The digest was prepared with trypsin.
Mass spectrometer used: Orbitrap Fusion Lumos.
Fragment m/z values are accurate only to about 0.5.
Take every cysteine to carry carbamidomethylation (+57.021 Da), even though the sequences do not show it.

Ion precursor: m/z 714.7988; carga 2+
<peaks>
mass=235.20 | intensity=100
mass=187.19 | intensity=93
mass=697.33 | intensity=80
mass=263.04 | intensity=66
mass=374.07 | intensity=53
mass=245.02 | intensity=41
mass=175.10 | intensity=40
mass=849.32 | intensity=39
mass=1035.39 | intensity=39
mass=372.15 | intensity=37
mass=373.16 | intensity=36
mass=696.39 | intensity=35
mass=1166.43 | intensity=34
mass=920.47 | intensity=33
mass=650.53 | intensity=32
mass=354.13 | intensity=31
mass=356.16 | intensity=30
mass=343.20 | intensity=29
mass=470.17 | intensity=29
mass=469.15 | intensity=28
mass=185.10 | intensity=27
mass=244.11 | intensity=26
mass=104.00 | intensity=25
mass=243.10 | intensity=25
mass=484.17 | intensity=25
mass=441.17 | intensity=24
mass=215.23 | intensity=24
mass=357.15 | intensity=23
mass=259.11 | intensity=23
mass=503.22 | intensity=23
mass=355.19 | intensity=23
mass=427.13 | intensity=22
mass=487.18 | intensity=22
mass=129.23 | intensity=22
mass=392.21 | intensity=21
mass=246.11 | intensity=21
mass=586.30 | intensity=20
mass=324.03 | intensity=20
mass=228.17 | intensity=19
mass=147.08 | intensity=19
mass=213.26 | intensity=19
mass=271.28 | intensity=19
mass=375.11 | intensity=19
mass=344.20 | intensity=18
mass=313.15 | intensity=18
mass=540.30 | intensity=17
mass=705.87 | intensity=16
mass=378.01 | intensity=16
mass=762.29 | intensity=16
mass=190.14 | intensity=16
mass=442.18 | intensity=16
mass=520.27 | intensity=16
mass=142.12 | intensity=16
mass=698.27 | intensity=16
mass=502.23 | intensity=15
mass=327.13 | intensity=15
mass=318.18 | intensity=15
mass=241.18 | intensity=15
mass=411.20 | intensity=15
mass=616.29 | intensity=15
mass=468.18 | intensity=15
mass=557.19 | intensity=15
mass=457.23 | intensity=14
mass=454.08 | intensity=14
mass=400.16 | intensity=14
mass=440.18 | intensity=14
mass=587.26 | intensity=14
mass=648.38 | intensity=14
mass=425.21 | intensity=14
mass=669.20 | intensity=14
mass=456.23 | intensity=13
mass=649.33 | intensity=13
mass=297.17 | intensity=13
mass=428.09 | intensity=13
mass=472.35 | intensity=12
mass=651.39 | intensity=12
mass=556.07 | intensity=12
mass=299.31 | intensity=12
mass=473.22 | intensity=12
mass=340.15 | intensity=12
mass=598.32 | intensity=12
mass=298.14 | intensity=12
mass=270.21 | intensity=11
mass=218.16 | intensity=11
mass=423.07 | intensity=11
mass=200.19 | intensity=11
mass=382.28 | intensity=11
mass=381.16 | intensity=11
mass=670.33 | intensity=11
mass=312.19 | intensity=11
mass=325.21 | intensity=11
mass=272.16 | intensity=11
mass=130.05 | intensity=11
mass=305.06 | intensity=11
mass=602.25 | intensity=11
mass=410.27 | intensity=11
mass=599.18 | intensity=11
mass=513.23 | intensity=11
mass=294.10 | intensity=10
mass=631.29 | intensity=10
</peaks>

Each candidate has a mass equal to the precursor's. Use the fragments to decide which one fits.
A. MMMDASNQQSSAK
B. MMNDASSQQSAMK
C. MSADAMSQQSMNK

A, which is MMMDASNQQSSAK. A count of matched b and y ions gives 14 for A, 6 for B and 5 for C.

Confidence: secure, 99%
Peak identities:
147.08  y1
218.16  y2
245.02  b2-H2O
263.04  b2
305.06  y3
392.21  y4
425.21  y8 2+
502.23  y5-H2O
503.22  y5-NH3
520.27  y5
631.29  y6-NH3
648.38  y6
705.87  parent-H2O 2+
762.29  y7
849.32  y8
920.47  y9
1035.39  y10
1166.43  y11